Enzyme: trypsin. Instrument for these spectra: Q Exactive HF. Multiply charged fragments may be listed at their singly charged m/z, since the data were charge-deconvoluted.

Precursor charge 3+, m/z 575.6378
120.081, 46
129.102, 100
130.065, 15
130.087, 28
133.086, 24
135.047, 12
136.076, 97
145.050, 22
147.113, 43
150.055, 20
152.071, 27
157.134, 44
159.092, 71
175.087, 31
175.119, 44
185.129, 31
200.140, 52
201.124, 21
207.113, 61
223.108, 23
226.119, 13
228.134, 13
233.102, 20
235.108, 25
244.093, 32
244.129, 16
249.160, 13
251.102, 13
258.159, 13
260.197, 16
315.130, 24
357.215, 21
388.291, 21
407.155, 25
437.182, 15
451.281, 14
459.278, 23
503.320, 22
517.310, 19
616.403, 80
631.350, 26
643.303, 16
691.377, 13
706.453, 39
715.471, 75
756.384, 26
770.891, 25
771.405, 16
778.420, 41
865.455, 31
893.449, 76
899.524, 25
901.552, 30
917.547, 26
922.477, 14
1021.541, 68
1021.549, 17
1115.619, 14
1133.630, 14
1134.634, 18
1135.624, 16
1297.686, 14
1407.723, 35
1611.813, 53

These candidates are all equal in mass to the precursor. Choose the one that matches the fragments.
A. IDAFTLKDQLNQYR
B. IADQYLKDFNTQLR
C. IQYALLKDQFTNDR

Candidate B: IADQYLKDFNTQLR. Looking at matched b and y ions, we get 2 for A, 11 for B and 2 for C.

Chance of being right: 99%
Ions assigned: 120.081: Imm-F; 136.076: Imm-Y; 157.134: a(2); 175.119: y(1); 185.129: b(2); 315.130: int(ADQ); 357.215: int(LKD); 407.155: int(DQY); 517.310: y(4); 631.350: y(5); 770.891: y(12)(2+); 778.420: y(6); 893.449: y(7); 1021.541: y(8); 1134.634: y(9); 1297.686: y(10); 1611.813: y(13)